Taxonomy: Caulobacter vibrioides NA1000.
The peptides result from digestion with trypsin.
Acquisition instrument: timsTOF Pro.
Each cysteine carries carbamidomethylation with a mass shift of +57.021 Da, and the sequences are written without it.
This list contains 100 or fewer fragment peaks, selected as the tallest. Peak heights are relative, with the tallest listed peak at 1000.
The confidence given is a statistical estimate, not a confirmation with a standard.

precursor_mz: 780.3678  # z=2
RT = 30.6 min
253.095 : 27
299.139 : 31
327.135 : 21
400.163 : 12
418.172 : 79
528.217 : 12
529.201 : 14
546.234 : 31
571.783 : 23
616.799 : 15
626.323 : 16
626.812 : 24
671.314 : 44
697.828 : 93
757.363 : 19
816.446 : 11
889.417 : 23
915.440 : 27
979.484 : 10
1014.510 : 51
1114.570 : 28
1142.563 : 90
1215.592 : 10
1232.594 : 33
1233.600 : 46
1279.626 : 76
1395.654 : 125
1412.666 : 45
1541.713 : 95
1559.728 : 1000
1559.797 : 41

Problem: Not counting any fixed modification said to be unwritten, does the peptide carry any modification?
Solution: No, none to report.

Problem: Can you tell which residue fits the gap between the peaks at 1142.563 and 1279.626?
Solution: Subtraction gives 137.063, which matches the residue mass of histidine (H) (137.059).

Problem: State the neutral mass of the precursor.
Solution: 1558.721 Da, obtained as 2 × (m/z − 1.00728).

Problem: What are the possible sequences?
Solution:
1. YYSTRPFVQHDF, probability 99%

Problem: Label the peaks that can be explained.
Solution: 1559.728 prec | 697.828 b11^2 | 1142.563 b9 | 418.172 y3 | 1279.626 b10 | 1014.510 b8 | 1233.600 y10 | 671.314 b5 | 299.139 a2 | 546.234 y4 | 1114.570 a9 | 915.440 b7 | 889.417 y7 | 571.783 b9^2 | 327.135 b2 | 529.201 y4-NH3 | 400.163 y3-H2O | 528.217 y4-H2O | 1215.592 y10-H2O

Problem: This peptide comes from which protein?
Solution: TonB-dependent outer membrane receptor ChvT (chvT, A0A0H3CCA6), residues 1031 to 1042.

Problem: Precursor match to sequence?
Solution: By calculation the m/z is 780.3675, which means an error of +0.4 ppm.

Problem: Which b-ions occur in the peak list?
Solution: b2, b5, b7, b8, b9, b10 and b11.

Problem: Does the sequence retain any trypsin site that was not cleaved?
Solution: No.